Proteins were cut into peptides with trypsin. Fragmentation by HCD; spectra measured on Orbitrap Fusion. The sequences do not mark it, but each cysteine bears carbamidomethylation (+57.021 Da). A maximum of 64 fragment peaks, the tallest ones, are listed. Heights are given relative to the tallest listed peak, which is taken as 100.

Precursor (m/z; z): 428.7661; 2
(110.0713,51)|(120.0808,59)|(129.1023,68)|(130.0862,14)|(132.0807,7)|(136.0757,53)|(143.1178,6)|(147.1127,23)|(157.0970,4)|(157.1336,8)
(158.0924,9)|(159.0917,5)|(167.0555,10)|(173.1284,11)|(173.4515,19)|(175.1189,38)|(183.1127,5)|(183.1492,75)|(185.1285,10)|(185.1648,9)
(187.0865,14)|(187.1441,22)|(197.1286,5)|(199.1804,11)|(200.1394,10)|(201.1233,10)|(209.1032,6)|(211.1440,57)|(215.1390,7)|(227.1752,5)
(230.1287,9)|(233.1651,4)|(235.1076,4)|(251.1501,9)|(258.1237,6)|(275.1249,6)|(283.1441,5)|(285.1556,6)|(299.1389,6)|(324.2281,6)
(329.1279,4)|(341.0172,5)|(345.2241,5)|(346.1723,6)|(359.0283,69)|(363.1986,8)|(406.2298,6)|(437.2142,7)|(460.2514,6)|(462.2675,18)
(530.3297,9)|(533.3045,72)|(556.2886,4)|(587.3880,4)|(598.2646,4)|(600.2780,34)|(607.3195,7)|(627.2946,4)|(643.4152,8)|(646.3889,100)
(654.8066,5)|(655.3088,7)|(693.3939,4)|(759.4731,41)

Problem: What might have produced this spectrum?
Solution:
1. PLIAVTSR, very strong

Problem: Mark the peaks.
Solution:
y(6)	646.3889
a(2)	183.1492
y(5)	533.3045
b(2)	211.1440
y(7)	759.4731
y(1)	175.1189
y(4)	462.2675
y(1)-NH3	158.0924
y(3)	363.1986
y(3)-NH3	346.1723
b(3)	324.2281

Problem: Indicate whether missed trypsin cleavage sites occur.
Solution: Zero.

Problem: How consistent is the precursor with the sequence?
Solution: Error -0.2 ppm vs. calculated m/z 428.7662.

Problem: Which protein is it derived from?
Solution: histidine kinase (CFH80_06980, A0A2D3WBD8, Sulfurospirillum cavolei), residues 732 to 739; it is shared, with other genes numbering 1.

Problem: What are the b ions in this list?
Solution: b2 and b3.